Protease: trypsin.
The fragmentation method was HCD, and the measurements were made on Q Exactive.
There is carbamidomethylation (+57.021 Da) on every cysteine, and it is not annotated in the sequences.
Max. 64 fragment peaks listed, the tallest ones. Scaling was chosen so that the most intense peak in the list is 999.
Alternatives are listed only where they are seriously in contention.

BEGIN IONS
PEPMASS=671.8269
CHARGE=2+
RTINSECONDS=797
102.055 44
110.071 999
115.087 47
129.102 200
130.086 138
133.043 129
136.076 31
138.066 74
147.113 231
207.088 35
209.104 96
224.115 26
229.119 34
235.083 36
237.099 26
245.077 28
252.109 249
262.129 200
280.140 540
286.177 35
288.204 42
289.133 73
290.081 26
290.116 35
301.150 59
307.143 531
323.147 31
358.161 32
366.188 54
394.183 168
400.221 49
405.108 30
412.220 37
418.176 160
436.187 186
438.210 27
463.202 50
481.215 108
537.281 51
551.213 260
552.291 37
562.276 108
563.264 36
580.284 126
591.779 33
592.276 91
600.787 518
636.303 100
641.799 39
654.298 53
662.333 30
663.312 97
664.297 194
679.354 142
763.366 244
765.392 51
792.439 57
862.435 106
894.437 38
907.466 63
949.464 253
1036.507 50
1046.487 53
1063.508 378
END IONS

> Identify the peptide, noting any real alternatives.
AAHNSVVIDECK (0.99)

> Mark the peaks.
147.113,y1+
307.143,y2+
436.187,y3+
551.213,y4+
664.297,y5+
763.366,y6+
862.435,y7+
949.464,y8+
1063.508,y9+
600.787,y10++
636.303,y11++
280.140,b3+
394.183,b4+
481.215,b5+
580.284,b6+
679.354,b7+
792.439,b8+
907.466,b9+
1036.507,b10+
129.102,y1-H2O+
130.086,y1-NH3+
289.133,y2-H2O+
290.116,y2-NH3+
418.176,y3-H2O+
1046.487,y9-NH3+
591.779,y10-H2O++
592.276,y10-NH3++
262.129,b3-H2O+
463.202,b5-H2O+
562.276,b6-H2O+
115.087,a2+
366.188,a4+
552.291,a6+
663.312,prec-NH3++
209.104,AH internal
224.115,HN-CO internal
229.119,ID internal
245.077,DE internal
252.109,HN internal
286.177,SVV internal
290.081,EC internal
301.150,NSV internal
323.147,AHN internal
358.161,IDE internal
400.221,NSVV internal
405.108,DEC internal
438.210,HNSV internal
102.055,imm(E)
110.071,imm(H)
133.043,imm(C(cam))

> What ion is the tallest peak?
mz=110.071; ion=imm(H); description=the immonium ion of histidine

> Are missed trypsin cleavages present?
Missed sites: 0.